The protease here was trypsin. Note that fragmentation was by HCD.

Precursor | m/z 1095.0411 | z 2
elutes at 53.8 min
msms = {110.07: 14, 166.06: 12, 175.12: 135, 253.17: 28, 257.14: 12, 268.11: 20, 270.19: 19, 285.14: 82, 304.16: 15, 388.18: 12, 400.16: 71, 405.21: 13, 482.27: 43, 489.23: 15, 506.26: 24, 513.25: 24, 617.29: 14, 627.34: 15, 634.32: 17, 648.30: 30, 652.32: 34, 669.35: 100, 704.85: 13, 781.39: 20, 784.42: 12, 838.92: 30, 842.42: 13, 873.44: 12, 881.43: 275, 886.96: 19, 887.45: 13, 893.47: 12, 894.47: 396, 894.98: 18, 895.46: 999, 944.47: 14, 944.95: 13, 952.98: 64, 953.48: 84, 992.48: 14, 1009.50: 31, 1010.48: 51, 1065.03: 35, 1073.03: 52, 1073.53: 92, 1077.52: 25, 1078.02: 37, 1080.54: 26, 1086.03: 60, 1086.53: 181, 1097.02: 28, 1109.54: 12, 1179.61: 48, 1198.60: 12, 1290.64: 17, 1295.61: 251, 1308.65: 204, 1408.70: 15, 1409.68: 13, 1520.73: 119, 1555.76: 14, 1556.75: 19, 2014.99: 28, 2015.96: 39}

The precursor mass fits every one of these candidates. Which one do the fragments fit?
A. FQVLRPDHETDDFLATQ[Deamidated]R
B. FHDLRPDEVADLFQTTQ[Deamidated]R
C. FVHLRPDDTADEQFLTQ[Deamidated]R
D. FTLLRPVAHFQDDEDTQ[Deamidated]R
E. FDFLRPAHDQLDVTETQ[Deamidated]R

B, FHDLRPDEVADLFQTTQ[Deamidated]R. Looking at matched b and y ions, we get 4 for A, 28 for B, 4 for C, 4 for D and 4 for E.

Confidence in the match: firm
Assignments: 110.07 -> H immonium, 175.12 -> y1, 257.14 -> a2, 270.19 -> LR internal, 285.14 -> b2, 304.16 -> y2, 388.18 -> y3-NH3, 400.16 -> b3, 405.21 -> y3, 482.27 -> DLRP internal, 489.23 -> y4-NH3, 506.26 -> y4, 513.25 -> b4, 617.29 -> y5-NH3, 634.32 -> y5, 648.30 -> b11++, 652.32 -> b5-NH3, 669.35 -> b5, 704.85 -> b12++, 781.39 -> y6, 838.92 -> y14++, 842.42 -> b14++, 881.43 -> b7, 894.47 -> y7, 895.46 -> y15++, 952.98 -> y16++, 953.48 -> y16++ isotope, 992.48 -> y8-NH3, 1009.50 -> y8, 1010.48 -> b8, 1080.54 -> y9, 1086.03 -> prec-H2O++, 1086.53 -> prec-NH3++, 1109.54 -> b9, 1179.61 -> y10, 1290.64 -> y11-H2O, 1295.61 -> b11, 1308.65 -> y11, 1408.70 -> b12, 1520.73 -> y13, 1555.76 -> b13, 1556.75 -> b13 isotope